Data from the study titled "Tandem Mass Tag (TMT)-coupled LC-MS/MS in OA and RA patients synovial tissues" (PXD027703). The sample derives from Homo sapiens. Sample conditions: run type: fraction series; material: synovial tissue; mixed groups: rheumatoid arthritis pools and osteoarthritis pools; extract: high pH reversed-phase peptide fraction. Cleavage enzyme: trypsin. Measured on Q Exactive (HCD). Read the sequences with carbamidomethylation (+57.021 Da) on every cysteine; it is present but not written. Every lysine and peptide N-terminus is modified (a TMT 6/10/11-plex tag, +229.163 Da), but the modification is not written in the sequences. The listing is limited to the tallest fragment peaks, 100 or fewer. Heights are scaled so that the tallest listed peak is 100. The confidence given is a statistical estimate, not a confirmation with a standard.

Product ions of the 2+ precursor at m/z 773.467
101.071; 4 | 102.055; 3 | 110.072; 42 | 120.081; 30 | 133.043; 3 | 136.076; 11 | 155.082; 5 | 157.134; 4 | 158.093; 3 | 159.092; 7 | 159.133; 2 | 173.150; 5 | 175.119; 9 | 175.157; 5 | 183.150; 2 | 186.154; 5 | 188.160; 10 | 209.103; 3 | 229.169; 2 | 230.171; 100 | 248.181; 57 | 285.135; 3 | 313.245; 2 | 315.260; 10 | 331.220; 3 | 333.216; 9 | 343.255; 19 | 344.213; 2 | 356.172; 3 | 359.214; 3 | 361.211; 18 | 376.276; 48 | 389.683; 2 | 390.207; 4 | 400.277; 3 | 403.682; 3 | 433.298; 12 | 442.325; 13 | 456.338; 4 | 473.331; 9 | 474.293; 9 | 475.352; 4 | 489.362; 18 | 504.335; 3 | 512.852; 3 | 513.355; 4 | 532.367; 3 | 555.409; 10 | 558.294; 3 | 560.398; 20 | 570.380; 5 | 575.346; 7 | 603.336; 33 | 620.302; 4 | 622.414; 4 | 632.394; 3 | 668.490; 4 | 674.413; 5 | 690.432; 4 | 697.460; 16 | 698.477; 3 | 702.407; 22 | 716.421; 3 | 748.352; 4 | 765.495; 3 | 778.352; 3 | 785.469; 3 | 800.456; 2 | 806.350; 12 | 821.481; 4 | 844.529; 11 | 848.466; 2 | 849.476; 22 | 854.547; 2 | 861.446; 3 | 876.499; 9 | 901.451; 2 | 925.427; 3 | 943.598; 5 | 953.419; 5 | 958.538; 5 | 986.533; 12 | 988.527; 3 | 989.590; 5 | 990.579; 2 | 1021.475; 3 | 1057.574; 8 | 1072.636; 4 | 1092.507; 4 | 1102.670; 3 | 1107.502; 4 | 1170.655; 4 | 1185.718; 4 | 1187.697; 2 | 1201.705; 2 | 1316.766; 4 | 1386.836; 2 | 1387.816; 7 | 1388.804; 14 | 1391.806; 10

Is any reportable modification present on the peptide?
No.

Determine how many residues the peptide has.
9 residues long.

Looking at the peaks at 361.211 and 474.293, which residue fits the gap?
The distance between the peaks is 113.082, which fits the residue mass of leucine or isoleucine (L/I), 113.084.

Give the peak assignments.
y1 +K 376.276
y2 +I 489.362
y3 +A 560.398
y4 +H 697.460
y5 +F 844.529
y6 +V 943.598
y7 +E 1072.636
y8 +L 1185.718
b1 +M 361.211
b2 +L 474.293
b3 +E 603.336
b4 +V 702.407
b5 +F 849.476
b6 +H 986.533
b7 +A 1057.574
b8 +I 1170.655
a1 333.216
a3 575.346
a4 674.413
a5 821.481
a6 958.538
internal-FHA 356.172
immonium E 102.055
immonium H 110.072
immonium F 120.081
whole tag 230.171

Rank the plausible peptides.
MLEVFHAIK
P(correct): 99%
Alternatives: n/a
Likely also present: LVLLGESAVGK, charge 2, m/z 772.49; its peaks: y2 433.298, b2 442.325, y3 532.367, b3 555.409, b4 668.490, y5 690.432, y7 876.499, y8 989.590, y9 1102.670